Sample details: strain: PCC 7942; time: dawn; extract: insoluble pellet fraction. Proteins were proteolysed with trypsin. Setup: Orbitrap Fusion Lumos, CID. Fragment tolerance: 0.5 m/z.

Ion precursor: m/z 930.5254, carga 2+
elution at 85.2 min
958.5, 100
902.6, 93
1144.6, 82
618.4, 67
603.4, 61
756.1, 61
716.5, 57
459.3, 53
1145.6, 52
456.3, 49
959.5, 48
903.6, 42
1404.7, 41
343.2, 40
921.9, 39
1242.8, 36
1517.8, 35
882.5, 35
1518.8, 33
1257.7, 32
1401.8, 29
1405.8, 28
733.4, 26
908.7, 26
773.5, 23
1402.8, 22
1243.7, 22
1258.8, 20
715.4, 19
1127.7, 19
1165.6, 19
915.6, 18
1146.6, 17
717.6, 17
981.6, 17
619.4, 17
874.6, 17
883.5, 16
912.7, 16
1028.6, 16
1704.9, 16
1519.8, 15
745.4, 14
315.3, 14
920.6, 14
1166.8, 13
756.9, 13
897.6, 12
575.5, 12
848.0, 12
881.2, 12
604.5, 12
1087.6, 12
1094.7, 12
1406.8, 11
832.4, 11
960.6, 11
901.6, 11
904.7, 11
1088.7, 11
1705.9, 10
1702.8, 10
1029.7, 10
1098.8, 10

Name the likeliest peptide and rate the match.
(tmt)-IIFLGEPVTSDVANR, 0.99

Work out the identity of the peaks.
- y4, 459.3
- y9, 958.5
- y10, 1087.6
- y11, 1144.6
- y12, 1257.7
- y13, 1404.7
- y14, 1517.8
- b1, 343.2
- b2, 456.3
- b3, 603.4
- b4, 716.5
- b5, 773.5
- b6, 902.6
- b8, 1098.8
- b11, 1401.8
- b7-H2O, 981.6
- a1, 315.3
- a3, 575.5
- a6, 874.6
- y7-NH3 or a5, 745.4
- parent-H2O++, 921.9
- b3 isotope, 604.5
- b4 isotope, 717.6
- b6 isotope, 903.6
- y9 isotope, 959.5
- y11 isotope, 1145.6
- y12 isotope, 1258.8
- b11 isotope, 1402.8
- y13 isotope, 1405.8
- y14 isotope, 1518.8

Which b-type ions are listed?
b1, b2, b3, b4, b5, b6, b8 and b11.